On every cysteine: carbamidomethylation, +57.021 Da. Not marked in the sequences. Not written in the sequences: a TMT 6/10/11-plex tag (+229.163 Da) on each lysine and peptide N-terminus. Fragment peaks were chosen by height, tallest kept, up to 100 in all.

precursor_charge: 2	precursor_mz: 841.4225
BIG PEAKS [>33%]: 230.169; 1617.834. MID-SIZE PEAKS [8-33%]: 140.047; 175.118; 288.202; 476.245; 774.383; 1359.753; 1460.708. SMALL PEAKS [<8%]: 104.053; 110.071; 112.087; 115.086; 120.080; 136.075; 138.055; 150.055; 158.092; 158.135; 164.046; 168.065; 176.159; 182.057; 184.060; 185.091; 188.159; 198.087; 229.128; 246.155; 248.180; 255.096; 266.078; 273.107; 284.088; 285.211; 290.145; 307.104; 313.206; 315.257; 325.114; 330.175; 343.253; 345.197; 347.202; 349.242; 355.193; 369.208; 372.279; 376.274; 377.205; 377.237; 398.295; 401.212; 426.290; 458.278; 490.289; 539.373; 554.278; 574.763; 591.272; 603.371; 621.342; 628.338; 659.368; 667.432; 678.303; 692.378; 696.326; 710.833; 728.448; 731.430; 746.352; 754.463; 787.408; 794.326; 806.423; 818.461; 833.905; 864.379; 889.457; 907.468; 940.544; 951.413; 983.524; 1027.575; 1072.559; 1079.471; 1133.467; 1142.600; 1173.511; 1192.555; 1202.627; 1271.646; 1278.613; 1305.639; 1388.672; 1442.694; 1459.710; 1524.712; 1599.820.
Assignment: M[+15.9949]LLQSWSDETAR
Confidence: near certain, 99%
Runners-up: nothing close
Mods: oxidation on M1; Theoretical neutral mass: 1680.8344 Da; Bonds covered: 11 of 11; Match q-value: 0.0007; Species: Nematostella vectensis; Neutral mass: 1680.830 Da; Order not shown by the fragments: none
Peak assignments: 104.05 is imm M; 112.09 is imm R-NH3; 158.09 is y1-NH3; 175.12 is y1; 229.13 is y2-NH3; 230.17 is tag ion; 246.16 is y2; 330.18 is y3-NH3; 347.20 is y3; 377.21 is b1; 426.29 is b2-CH4SO; 476.25 is y4; 490.29 is b2; 539.37 is b3-CH4SO; 591.27 is y5; 603.37 is b3; 667.43 is b4-CH4SO; 678.30 is y6; 731.43 is b4; 754.46 is b5-CH4SO; 818.46 is b5; 864.38 is y7; 940.54 is b6-CH4SO; 951.41 is y8; 1027.58 is b7-CH4SO; 1079.47 is y9; 1142.60 is b8-CH4SO; 1192.56 is y10; 1271.65 is b9-CH4SO; 1305.64 is y11

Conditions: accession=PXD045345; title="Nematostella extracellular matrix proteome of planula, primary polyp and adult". Organism: Nematostella vectensis. Mesoglea decellularized with N-lauryl-sarcosinate and water washes; proteins solubilized in 1 M DTT at 90 °C, TCA precipitated, SP3 trypsin digestion, TMT10plex labelling pooled as TMT9plex, offline high pH RP fractionation, LC-MS/MS on Q Exactive. Sample conditions: material: decellularized mesoglea (extracellular matrix). The protein sample was treated with trypsin for digestion. Mass spectrometer: Q Exactive.